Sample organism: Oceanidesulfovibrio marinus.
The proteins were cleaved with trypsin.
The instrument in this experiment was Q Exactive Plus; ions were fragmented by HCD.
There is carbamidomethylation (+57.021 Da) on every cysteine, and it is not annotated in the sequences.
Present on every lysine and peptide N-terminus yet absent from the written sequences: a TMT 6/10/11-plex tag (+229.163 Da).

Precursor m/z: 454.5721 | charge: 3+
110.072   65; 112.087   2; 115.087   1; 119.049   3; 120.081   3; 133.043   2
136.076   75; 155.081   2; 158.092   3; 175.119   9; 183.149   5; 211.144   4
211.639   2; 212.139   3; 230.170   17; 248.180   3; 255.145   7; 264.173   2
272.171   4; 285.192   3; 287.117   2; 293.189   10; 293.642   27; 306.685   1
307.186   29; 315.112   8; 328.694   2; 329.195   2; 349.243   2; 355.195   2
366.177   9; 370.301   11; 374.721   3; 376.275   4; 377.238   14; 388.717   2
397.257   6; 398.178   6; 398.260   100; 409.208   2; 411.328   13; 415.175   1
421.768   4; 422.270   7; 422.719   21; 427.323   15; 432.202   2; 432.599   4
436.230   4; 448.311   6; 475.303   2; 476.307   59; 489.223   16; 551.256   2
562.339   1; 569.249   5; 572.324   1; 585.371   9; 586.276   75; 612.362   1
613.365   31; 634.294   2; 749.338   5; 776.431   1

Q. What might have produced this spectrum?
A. {"FVHYPGCPR": "secure, 99%"}

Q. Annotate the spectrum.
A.
m/z 110.072: immonium H
m/z 112.087: immonium R-NH3
m/z 120.081: immonium F
m/z 133.043: immonium C(cam)
m/z 136.076: immonium Y
m/z 155.081: PG internal
m/z 158.092: y1-NH3
m/z 175.119: y1
m/z 230.170: whole tag
m/z 255.145: y2-NH3
m/z 272.171: y2
m/z 293.642: y5²⁺
m/z 307.186: b3²⁺
m/z 315.112: PGC internal
m/z 349.243: a1
m/z 377.238: b1
m/z 388.717: b4²⁺
m/z 415.175: y3-NH3
m/z 432.202: y3
m/z 448.311: a2
m/z 476.307: b2
m/z 489.223: y4
m/z 569.249: y5-NH3
m/z 585.371: a3
m/z 586.276: y5
m/z 613.365: b3
m/z 749.338: y6
m/z 776.431: b4

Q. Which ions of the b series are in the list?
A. b1, b2, b3 and b4.

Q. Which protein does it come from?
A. YkgJ family cysteine cluster protein (DQK91_01895, A0A6P1ZQY3), residues 113 to 121.